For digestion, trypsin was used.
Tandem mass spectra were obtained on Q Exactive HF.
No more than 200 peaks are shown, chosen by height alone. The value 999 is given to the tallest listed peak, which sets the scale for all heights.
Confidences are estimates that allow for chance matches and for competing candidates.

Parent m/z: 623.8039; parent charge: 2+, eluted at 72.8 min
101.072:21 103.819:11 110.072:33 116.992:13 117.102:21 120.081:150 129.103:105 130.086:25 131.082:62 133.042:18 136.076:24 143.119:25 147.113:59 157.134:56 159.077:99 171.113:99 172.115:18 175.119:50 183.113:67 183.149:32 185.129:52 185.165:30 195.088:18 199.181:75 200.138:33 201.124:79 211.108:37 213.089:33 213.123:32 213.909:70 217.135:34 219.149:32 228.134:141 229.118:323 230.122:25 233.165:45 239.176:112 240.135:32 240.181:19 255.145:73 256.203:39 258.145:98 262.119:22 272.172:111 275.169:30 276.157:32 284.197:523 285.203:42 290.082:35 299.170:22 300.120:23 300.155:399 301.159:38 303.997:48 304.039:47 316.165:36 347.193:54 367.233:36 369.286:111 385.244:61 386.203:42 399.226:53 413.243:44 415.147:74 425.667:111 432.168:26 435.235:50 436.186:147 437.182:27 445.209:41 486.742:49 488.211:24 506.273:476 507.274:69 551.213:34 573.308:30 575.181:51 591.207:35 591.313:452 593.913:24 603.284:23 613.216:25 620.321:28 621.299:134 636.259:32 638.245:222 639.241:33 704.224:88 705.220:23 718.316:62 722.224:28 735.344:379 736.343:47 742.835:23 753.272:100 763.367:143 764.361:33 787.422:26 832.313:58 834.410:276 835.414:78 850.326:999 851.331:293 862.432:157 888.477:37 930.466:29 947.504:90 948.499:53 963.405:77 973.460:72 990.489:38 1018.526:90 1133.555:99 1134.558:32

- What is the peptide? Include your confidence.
  LGLIPDSDC(cam)EK
Assignment confidence: 99%

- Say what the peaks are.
  129.103 (y1-H2O), 130.086 (y1-NH3), 133.042 (C(cam) immonium), 143.119 (a2), 147.113 (y1), 171.113 (b2), 172.115 (b2 iso1), 256.203 (a3), 258.145 (y2-H2O), 276.157 (y2), 284.197 (b3), 285.203 (b3 iso1), 300.120 (int PDS), 415.147 (int PDSD), 425.667 (y7++), 436.186 (y3), 551.213 (y4), 638.245 (y5), 704.224 (int PDSDC(cam)E), 753.272 (y6), 832.313 (y7-H2O), 850.326 (y7), 851.331 (y7 iso1), 963.405 (y8)
Further peaks fit a co-eluting peptide: SAVQVGDPFAEK (2+, m/z 624.32): 159.077 (b2), 347.193 (y3), 386.203 (b4), 591.313 (y5), 763.367 (y7), 862.432 (y8), 990.489 (y9)